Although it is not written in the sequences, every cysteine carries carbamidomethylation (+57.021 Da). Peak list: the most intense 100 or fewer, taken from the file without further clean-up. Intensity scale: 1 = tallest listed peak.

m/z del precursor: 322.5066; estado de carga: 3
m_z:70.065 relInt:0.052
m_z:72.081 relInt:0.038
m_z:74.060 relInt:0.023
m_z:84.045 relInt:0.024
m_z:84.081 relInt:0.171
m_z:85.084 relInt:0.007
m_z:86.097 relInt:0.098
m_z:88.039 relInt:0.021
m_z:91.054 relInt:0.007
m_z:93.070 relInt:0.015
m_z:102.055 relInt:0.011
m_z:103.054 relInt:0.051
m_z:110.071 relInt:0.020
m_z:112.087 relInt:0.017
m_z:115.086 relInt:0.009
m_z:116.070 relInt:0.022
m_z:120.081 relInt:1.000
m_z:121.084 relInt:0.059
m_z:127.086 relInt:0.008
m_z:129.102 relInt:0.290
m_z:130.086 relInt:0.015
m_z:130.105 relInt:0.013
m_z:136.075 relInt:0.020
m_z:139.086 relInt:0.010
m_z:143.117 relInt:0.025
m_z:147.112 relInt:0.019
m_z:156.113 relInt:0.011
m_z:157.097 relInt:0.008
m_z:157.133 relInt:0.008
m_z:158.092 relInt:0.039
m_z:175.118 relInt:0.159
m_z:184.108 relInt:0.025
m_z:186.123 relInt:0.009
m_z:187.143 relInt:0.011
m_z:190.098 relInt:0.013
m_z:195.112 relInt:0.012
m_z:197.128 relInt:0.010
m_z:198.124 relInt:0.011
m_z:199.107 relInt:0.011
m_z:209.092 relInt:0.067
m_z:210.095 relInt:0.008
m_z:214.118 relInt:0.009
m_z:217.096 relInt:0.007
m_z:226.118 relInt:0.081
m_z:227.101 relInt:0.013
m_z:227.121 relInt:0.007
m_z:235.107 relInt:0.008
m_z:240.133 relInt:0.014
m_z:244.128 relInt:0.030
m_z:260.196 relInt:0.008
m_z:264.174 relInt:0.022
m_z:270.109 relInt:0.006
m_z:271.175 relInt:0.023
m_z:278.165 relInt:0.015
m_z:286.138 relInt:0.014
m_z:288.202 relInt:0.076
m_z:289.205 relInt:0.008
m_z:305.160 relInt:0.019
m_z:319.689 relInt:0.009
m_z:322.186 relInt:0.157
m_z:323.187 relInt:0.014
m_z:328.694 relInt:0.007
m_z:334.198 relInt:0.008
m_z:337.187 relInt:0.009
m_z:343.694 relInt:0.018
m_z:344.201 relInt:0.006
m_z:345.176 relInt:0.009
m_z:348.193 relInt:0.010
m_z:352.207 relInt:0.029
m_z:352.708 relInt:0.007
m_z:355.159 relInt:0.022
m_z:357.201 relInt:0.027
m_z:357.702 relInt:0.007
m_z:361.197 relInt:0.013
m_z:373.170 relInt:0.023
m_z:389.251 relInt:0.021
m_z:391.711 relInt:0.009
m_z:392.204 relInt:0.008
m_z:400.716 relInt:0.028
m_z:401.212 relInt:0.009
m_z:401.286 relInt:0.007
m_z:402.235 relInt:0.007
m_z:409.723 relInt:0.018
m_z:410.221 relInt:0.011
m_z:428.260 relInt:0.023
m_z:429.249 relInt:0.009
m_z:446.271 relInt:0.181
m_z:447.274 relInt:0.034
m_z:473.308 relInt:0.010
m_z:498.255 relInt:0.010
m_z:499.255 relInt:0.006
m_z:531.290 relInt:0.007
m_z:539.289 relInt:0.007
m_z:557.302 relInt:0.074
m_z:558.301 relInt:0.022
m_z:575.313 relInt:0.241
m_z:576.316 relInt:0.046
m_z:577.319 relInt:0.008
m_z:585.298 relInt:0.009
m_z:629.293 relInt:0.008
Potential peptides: {"FDKEGTLR": "firm"}
Calculated monoisotopic mass: 964.4978 Da
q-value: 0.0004
Observed mass: 964.498 Da
Assignments:
74.060,immonium T
84.045,immonium E-H2O
84.081,immonium K-NH3
85.084,immonium K-NH3 isotope
86.097,immonium L/I
88.039,immonium D
102.055,immonium E
112.087,immonium R-NH3
120.081,immonium F
121.084,immonium F isotope
158.092,y1-NH3
175.118,y1
186.123,y3-H2O^2
235.107,a2
244.128,int DK
271.175,y2-NH3
288.202,y2
289.205,y2 isotope
343.694,y6-NH3^2
352.207,y6^2
352.708,y6^2 isotope
355.159,int DKE-H2O
373.170,int DKE
389.251,y3
400.716,y7-H2O^2
409.723,y7^2
410.221,y7^2 isotope
428.260,y4-H2O
429.249,y4-NH3
446.271,y4
447.274,y4 isotope
557.302,y5-H2O
558.301,y5-H2O isotope
575.313,y5
576.316,y5 isotope
577.319,y5 2nd isotope

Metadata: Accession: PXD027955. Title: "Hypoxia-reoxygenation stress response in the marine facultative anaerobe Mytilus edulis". Organism(s): Mytilus edulis. Sample conditions: material: digestive gland mitochondria; extract: phosphoprotein enrichment; treatment: normoxic control. The proteins were cleaved with trypsin. The spectra were recorded on Q Exactive.